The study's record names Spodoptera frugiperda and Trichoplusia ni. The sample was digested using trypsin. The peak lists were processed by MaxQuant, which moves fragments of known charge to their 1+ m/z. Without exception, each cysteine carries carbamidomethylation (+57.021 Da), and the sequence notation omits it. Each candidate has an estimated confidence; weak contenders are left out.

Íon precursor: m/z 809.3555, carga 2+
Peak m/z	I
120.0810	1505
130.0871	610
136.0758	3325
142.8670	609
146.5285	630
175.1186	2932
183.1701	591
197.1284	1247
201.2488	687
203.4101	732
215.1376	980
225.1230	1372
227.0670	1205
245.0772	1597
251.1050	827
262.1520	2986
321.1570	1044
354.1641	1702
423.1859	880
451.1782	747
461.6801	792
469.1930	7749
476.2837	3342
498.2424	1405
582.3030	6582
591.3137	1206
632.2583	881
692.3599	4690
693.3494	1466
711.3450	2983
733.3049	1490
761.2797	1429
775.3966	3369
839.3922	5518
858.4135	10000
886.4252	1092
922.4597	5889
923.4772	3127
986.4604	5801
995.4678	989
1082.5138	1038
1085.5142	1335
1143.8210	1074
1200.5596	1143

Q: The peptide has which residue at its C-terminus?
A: R, arginine.

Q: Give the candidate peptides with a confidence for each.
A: [Gln->pyro-Glu]-QLEDYFM[Oxidation]TDTISR
P(correct): 99%
Not ruled out: none close

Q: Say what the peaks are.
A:
m/z 175.1186: y(1)+
m/z 262.1520: y(2)+
m/z 476.2837: y(4)+
m/z 591.3137: y(5)+
m/z 692.3599: y(6)+
m/z 839.3922: y(7)+
m/z 986.4604: y(8)+
m/z 225.1230: b(2)+
m/z 354.1641: b(3)+
m/z 469.1930: b(4)+
m/z 632.2583: b(5)+
m/z 775.3966: y(7)-CH4SO+
m/z 922.4597: y(8)-CH4SO+
m/z 1200.5596: y(10)-CH4SO+
m/z 451.1782: b(4)-H2O+
m/z 197.1284: a(2)+
m/z 215.1376: int(TI)
m/z 227.0670: int(ED-H2O)
m/z 245.0772: int(ED)
m/z 120.0810: imm(F)
m/z 136.0758: imm(Y)

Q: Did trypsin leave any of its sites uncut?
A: Zero.

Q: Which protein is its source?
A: NADH-ubiquinone oxidoreductase 75 kDa subunit, mitochondrial (LOC113507638, A0A7E5WZL6, Trichoplusia ni), residues 698 to 710; the same sequence is also encoded elsewhere (other genes: 1).

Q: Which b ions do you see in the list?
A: b2, b3, b4 and b5.